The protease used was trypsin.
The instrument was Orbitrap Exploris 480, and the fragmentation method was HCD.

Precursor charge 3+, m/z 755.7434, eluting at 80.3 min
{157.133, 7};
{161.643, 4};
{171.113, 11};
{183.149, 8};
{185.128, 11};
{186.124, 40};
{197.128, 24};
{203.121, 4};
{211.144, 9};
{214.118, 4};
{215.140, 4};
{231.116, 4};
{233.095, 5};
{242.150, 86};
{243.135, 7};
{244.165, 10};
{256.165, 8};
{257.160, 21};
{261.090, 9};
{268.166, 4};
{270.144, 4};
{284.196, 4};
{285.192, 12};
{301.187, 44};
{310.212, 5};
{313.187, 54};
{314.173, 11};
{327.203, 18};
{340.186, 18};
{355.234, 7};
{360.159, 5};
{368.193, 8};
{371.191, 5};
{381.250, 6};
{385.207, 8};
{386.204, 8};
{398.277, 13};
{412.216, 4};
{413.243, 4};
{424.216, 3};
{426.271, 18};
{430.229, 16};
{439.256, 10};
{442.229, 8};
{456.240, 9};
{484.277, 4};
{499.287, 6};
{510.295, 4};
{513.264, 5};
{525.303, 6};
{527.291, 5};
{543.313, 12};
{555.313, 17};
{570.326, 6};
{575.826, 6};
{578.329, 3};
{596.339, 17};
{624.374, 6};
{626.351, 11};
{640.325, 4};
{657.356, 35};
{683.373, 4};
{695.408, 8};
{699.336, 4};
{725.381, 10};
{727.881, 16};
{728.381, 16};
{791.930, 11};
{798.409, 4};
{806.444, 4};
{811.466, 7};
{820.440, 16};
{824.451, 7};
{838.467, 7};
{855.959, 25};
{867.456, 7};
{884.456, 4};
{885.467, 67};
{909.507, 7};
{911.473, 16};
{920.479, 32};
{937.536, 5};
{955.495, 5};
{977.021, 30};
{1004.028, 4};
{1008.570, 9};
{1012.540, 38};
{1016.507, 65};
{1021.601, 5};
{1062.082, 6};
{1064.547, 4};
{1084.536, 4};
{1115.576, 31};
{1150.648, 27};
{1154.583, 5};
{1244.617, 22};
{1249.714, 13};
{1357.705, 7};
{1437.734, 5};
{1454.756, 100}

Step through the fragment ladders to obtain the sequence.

With a charge of 3+, the precursor at m/z 755.7434 amounts to 2264.208 Da as a neutral molecule.

Start at 19.018 (water plus a proton) and follow the y series from the C-terminus:
y2 244.165: +225.147 = a gap (could be K + P, in either order)
y3 301.187: +57.022 = G
y4 430.229: +129.042 = E
y5 543.313: +113.084 = L/I
y6 657.356: +114.043 = N
y8 885.467: +228.111 = a gap (could be D + L/I, or E + V, or M + P, in either order)
y9 1016.507: +131.040 = M
y10 1115.576: +99.069 = V
y11 1244.617: +129.041 = E
y12 1357.705: +113.088 = L/I
y13 1454.756: +97.051 = P
The last y ion falls 810.46 short of MH+, which corresponds to a gap, left open

Beginning at a proton (1.007), read the b ions from the N-terminus:
b 242.150: +241.143 = a gap (could be L/I + Q, in either order)
b 313.187: +71.037 = A
b 426.271: +113.084 = L/I
b 555.313: +129.042 = E
b 626.351: +71.038 = A
b 683.373: +57.022 = G
b 811.466: +128.093 = K
b 1021.601: +210.135 = a gap (could be L/I + P, in either order)
b 1150.648: +129.047 = E
b 1249.714: +99.066 = V

Putting the steps together: (241.143 Da)ALEAGKPLEVM(228.111 Da)NLEG(225.147 Da). This is not a full sequence. Mass does not tell L from I, so L stands for either.

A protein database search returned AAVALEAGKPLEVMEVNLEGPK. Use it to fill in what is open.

AAV accounts for the 241.143 gap (calc. 241.143).
EV accounts for the 228.111 gap (calc. 228.111).
PK accounts for the 225.147 gap (calc. 225.148).
Calculated mass 2264.209 Da; observed 2264.208 Da.

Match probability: 99%
Peak annotations: 157.133 is int. AL-CO, 171.113 is int. AV, 183.149 is int. PL-CO, 185.128 is int. AL, 186.124 is int. GK, 203.121 is int. VM-CO, 211.144 is int. PL, 214.118 is int. VN, 215.140 is int. LE-CO, 231.116 is int. VM, 233.095 is int. ME-CO, 242.150 is b3+, 243.135 is int. LE, 244.165 is y2+, 257.160 is int. AGK, 261.090 is int. ME, 284.196 is int. VAL, 285.192 is a4+, 301.187 is y3+, 313.187 is b4+, 314.173 is int. ALE, 327.203 is int. VNL, 340.186 is int. PLE, 355.234 is int. AVAL, 360.159 is int. EVM, 371.191 is int. LEAG, 385.207 is int. ALEA, 386.204 is int. EAGK, 398.277 is a5+, 412.216 is y4-H2O+, 426.271 is b5+, 430.229 is y4+, 439.256 is int. PLEV, 525.303 is y5-H2O+, 543.313 is y5+, 555.313 is b6+, 575.826 is b12++, 626.351 is b7+, 640.325 is y6-NH3+, 657.356 is y6+, 683.373 is b8+, 699.336 is int. PLEVME, 727.881 is y13++, 728.381 is y13++ isotope, 791.930 is y14++, 811.466 is b9+, 820.440 is y15++, 855.959 is y16++, 867.456 is y8-H2O+, 885.467 is y8+, 911.473 is y17-H2O++, 920.479 is y17++, 977.021 is y18++, 1004.028 is y19-NH3++, 1012.540 is y19++, 1016.507 is y9+, 1021.601 is b11+, 1062.082 is y20++, 1115.576 is y10+, 1150.648 is b12+, 1244.617 is y11+, 1249.714 is b13+, 1357.705 is y12+, 1437.734 is y13-NH3+, 1454.756 is y13+